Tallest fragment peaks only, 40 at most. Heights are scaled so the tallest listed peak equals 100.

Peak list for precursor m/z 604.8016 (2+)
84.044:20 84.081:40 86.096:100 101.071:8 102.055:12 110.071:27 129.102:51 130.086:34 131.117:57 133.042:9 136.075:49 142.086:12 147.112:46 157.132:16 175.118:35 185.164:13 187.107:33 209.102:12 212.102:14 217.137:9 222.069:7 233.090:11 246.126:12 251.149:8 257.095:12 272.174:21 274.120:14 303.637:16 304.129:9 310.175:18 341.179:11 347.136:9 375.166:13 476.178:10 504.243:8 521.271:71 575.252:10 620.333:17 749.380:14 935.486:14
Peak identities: imm(L/I) at 86.096, y4 at 521.271, y1-H2O at 129.102, imm(Y) at 136.075, y1 at 147.112, imm(K-NH3) at 84.081, y1-NH3 at 130.086, imm(E-H2O) at 84.044, y2 at 310.175, y5 at 620.333, y7 at 935.486, int(PN) at 212.102, y6 at 749.380, b2 at 274.120, int(PNY) at 375.166, imm(E) at 102.055, a2 at 246.126, int(C[+57.0215]K[+58.0055]E) at 476.178, int(C[+57.0215]K[+58.0055]EV) at 575.252, imm(C(cam)) at 133.042, int(C[+57.0215]K[+58.0055]) at 347.136, y4-NH3 at 504.243
Best match: LC[+57.0215]K[+58.0055]EVPNYK
Match confidence: moderate
Measured neutral mass: 1207.589 Da

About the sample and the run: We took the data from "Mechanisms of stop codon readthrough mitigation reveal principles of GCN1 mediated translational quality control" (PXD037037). Species listed for the study: Caenorhabditis elegans and Homo sapiens. The digestion used trypsin. Which instrument and fragmentation? Q Exactive HF and HCD.